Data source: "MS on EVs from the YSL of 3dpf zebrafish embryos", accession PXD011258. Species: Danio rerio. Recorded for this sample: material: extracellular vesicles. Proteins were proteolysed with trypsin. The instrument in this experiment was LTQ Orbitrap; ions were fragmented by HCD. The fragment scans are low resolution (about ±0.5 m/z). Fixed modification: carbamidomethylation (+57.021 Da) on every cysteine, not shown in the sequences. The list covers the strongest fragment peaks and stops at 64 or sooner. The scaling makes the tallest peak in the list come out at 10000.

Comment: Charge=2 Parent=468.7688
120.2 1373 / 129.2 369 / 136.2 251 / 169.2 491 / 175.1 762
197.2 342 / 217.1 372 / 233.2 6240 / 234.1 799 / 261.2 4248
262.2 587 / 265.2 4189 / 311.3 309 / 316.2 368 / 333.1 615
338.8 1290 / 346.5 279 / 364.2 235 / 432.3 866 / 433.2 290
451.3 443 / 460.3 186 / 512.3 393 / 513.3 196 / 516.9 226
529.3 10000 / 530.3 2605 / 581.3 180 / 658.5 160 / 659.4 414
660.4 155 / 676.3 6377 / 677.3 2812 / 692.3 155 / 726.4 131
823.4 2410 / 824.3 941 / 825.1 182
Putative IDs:
* IFFPVSAR - 99%
Modifications: none
Monoisotopic mass: 935.5229 Da
Bond coverage: 6 of 7
Organism: Danio rerio
Identified fragments:
120.2 1373 <F immonium> / 129.2 369 <?> / 136.2 251 <?> / 169.2 491 <?> / 175.1 762 <y1>
197.2 342 <?> / 217.1 372 <?> / 233.2 6240 <a2> / 234.1 799 <?> / 261.2 4248 <b2>
262.2 587 <?> / 265.2 4189 <y5++> / 311.3 309 <?> / 316.2 368 <y3-NH3> / 333.1 615 <y3>
338.8 1290 <y6++> / 346.5 279 <?> / 364.2 235 <?> / 432.3 866 <y4> / 433.2 290 <y4 iso1>
451.3 443 <?> / 460.3 186 <?> / 512.3 393 <y5-NH3> / 513.3 196 <?> / 516.9 226 <?>
529.3 10000 <y5> / 530.3 2605 <y5 iso1> / 581.3 180 <?> / 658.5 160 <?> / 659.4 414 <y6-NH3>
660.4 155 <y6-NH3 iso1> / 676.3 6377 <y6> / 677.3 2812 <y6 iso1> / 692.3 155 <?> / 726.4 131 <?>
823.4 2410 <y7> / 824.3 941 <y7 iso1> / 825.1 182 <?>